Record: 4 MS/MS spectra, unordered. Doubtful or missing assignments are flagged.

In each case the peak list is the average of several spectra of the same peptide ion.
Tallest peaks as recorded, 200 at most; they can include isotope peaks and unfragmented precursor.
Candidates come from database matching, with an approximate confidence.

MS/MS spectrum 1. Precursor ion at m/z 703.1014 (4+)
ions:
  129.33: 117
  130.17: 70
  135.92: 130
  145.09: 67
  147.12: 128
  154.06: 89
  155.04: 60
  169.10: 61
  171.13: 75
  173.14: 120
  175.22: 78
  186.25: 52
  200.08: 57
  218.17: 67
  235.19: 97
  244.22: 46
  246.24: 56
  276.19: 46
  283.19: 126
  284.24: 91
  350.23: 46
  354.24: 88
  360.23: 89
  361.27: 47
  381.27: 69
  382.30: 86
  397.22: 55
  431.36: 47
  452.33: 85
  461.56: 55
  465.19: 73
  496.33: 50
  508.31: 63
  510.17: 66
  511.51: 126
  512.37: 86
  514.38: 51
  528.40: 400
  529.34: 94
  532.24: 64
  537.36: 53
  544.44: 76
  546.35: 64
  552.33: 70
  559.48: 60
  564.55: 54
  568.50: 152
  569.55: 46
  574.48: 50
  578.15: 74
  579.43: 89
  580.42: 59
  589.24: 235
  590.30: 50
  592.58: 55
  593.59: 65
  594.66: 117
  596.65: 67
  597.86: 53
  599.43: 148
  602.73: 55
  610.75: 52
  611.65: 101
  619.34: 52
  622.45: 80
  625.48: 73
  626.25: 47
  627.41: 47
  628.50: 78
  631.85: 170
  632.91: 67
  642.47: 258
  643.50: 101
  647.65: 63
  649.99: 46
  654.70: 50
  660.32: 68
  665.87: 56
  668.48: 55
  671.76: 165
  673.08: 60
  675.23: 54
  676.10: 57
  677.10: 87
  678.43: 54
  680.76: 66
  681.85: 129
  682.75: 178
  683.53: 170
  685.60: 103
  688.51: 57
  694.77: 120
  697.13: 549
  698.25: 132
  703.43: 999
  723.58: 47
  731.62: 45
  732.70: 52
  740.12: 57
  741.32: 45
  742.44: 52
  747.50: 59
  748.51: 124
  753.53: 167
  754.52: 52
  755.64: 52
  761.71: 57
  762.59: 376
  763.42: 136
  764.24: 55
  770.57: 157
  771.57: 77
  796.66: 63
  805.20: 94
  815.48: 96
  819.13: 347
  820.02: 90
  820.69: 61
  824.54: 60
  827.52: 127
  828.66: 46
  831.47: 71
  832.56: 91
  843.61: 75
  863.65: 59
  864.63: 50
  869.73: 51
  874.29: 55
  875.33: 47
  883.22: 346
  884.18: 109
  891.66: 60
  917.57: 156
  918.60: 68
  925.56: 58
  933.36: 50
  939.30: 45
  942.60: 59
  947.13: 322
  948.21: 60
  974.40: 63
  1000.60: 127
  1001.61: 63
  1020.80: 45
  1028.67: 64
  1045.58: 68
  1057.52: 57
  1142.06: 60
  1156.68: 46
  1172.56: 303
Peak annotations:
* 147.12 = y1
* 173.14 = b2
* 246.24 = y2
* 360.23 = y3
* 431.36 = y4
* 528.40 = y5
* 529.34 = y5 isotope
* 589.24 = b15+++
* 631.85 = b16+++
* 642.47 = y6
* 643.50 = y6 isotope
* 697.13 = b12++
* 753.53 = b13-H2O++ or y7-NH3
* 762.59 = b13++
* 770.57 = y7
* 771.57 = y7 isotope
* 819.13 = b14++
* 883.22 = b15++
* 917.57 = y8
* 918.60 = y8 isotope
* 947.13 = b16++
* 1000.60 = b8
* 1001.61 = b8 isotope
* 1020.80 = b17++
* 1045.58 = y9
Suggested sequence: ATELYERHPSAHMLQQFQNPANVK
Estimated confidence: 0.99
Not ruled out: none in contention
Monoisotopic mass: 2808.3766 Da
Explained intensity: 31%
Order taken from the database: A1-T2, E3-H8, P9-H12

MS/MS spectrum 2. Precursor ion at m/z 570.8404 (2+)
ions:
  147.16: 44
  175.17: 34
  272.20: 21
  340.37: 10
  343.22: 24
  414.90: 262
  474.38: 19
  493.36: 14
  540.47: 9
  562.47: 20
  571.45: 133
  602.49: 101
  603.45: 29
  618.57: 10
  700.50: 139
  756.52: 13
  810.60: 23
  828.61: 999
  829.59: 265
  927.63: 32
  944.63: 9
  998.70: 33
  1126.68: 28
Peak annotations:
* 147.16 = y1
* 414.90 = y7++
* 602.49 = y5
* 603.45 = y5 isotope
* 828.61 = y7
* 829.59 = y7 isotope
* 927.63 = y8
* 998.70 = y9
Suggested sequence: AAAVPESVLRK
Estimated confidence: 0.99
Not ruled out: none in contention
Monoisotopic mass: 1139.6663 Da
Explained intensity: 78%
Order taken from the database: P5-E6, S7-R10

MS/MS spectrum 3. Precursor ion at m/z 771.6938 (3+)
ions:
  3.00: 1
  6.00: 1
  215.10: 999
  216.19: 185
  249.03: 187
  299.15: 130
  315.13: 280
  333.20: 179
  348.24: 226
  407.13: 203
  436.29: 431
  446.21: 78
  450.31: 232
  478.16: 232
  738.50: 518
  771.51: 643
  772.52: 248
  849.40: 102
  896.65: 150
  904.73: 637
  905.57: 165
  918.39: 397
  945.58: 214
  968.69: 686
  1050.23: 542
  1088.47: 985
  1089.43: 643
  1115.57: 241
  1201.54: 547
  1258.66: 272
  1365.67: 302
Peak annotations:
* 215.10 = b2
* 407.13 = a4
* 436.29 = y4
* 478.16 = a5
* 904.73 = y15++
* 918.39 = y8
* 968.69 = y17++
* 1050.23 = y18++
* 1088.47 = y10
* 1089.43 = y10 isotope
* 1201.54 = y11
Suggested sequence: DVYGAWEQYLGLEHTDTTSK
Estimated confidence: 0.90
Not ruled out: none in contention
Monoisotopic mass: 2312.0597 Da
Explained intensity: 59%
Order taken from the database: D1-V2, G4-A5, W6-Y9, G11-L12, E13-D16, T17-K20

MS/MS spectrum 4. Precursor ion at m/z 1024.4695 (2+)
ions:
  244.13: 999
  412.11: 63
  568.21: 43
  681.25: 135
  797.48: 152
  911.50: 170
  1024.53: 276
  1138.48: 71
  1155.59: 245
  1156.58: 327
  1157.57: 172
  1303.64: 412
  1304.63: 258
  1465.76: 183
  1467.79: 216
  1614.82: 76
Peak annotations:
* 244.13 = y2 or a3
* 797.48 = y8
* 1138.48 = y11-H2O
* 1156.58 = y11
* 1157.57 = y11 isotope
* 1303.64 = y12
* 1304.63 = y12 isotope
Suggested sequence: DGVYM[Oxidation]YFEDN[Deamidated]AGVIVNPK
Estimated confidence: 0.50
Not ruled out: DGVYM[Oxidation]YFEDNAGVIVN[Deamidated]PK 0.10; other 0.40
These differ only in where the modification sits.

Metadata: Source species: Zea mays. Fragmentation | HCD. Expect fragment mass errors of up to 0.5 m/z.